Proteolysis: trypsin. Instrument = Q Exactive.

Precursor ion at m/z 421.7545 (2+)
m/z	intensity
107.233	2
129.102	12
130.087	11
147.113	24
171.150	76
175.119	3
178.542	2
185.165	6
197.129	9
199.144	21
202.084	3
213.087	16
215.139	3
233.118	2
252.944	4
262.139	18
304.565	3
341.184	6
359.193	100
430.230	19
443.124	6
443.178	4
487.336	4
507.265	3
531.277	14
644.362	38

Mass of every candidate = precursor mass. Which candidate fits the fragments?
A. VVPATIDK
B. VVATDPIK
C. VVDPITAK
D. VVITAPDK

Choice D (VVITAPDK).

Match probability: 0.99
Identified fragments:
y1-H2O 129.102
y1-NH3 130.087
y1 147.113
a2 171.150
int IT-H2O 197.129
b2 199.144
int PD 213.087
int IT 215.139
y2 262.139
y3-H2O 341.184
y3 359.193
y4 430.230
y5 531.277
y6 644.362